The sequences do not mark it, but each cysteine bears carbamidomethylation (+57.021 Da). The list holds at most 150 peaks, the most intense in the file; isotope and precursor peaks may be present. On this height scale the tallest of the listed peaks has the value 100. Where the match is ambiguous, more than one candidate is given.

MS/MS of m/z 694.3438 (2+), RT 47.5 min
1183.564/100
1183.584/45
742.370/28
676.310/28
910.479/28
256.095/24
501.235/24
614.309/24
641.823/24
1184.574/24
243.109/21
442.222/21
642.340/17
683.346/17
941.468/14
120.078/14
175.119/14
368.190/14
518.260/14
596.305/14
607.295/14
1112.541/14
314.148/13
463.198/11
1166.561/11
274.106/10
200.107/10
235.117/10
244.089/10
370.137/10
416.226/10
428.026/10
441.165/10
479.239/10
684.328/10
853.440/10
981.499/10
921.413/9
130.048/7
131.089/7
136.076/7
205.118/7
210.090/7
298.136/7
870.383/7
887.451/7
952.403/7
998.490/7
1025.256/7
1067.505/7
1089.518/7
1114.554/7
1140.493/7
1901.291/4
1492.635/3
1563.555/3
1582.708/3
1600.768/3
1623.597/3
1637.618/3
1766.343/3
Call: DSAGGLLQQAGNAVS - 99%
Formula: C56H94N18O23
Matched intensity: 44%
Bond coverage: 9 of 14
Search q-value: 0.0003
Termini: one end was not made by the enzyme
Order not fixed by the main ion series: D1-A3, G4-L6, V14-S15
Peaks accounted for: 205.118 y2, 243.109 internal AGN, 256.095 b3-H2O, 274.106 b3, 314.148 internal AGNA, 370.137 b5-H2O, 501.235 b6, 518.260 y6, 596.305 b7-H2O, 614.309 b7, 742.370 b8, 887.451 y9, 941.468 b10, 998.490 b11, 1112.541 b12, 1166.561 b13-NH3, 1183.564 b13, 1184.574 b13 isotope

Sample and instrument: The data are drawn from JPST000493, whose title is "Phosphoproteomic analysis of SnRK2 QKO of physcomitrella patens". The sample: organism: Physcomitrella patens. Digestion protease: trypsin. These spectra were measured on TripleTOF 5600.